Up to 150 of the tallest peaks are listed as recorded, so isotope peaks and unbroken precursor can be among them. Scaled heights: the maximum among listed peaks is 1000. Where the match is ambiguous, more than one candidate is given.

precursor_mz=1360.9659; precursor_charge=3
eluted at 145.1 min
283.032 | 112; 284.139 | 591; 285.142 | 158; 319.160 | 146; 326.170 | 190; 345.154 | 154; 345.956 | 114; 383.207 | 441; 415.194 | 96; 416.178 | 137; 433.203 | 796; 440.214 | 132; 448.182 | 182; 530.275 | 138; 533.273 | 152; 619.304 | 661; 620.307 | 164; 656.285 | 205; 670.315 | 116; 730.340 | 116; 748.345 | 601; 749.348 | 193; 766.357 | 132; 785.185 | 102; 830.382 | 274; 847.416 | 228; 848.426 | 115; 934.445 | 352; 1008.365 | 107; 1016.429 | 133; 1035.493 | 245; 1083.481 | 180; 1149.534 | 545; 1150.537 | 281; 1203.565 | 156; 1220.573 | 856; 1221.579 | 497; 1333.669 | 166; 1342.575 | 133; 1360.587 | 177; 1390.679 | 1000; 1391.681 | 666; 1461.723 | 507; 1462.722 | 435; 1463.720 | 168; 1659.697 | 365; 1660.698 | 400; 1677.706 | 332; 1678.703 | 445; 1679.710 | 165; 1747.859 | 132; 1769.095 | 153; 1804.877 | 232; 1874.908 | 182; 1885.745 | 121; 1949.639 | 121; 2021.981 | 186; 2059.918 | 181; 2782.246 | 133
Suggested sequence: WGTPEVNTDTMQTSEPWVFAGGDIAGLANTSVESVNDGK
Posterior probability: 0.90
Modified residues: none | Molecular formula: C176H266N46O64S | Calculated mass: 4079.8695 Da | Mass error: +1.6 ppm | Bond coverage: 17 of 38 | Residues whose order the peaks leave open: W1-T3, P4-V6, N7-E15, P16-V18, A20-I24, S34-V35, D37-K39
Ion assignments: int PW 284.139 | int PW iso1 285.142 | y_3 319.160 | int PEV 326.170 | b_3 345.154 | int PWV 383.207 | y_4-H2O 415.194 | y_4-NH3 416.178 | y_4 433.203 | int PEVN 440.214 | int MQTS 448.182 | int PWVF 530.275 | y_6 619.304 | y_6 iso1 620.307 | int PEVNTD 656.285 | b_6 670.315 | y_7-H2O 730.340 | y_7 748.345 | y_7 iso1 749.348 | b_7-H2O 766.357 | y_8-NH3 830.382 | y_8 847.416 | y_8 iso1 848.426 | y_9 934.445 | y_10 1035.493 | b_10-H2O 1083.481 | y_11 1149.534 | y_11 iso1 1150.537 | y_12 1220.573 | y_12 iso1 1221.579 | y_13 1333.669 | b_12-H2O 1342.575 | y_14 1390.679 | y_14 iso1 1391.681 | y_15 1461.723 | y_15 iso1 1462.722 | y_15 iso2 1463.720 | b_15-H2O 1659.697 | b_15-H2O iso1 1660.698 | b_15 1677.706 | b_15 iso1 1678.703 | b_15 iso2 1679.710 | y_20 1874.908 | y_21 2021.981 | b_18 2059.918

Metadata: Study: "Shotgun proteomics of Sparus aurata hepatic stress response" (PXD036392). The analysed material came from Sparus aurata. Sample conditions: material: liver; trial: hypoxia; time: 48 h. Proteolytic enzyme: trypsin. The mass spectrometer was Q Exactive.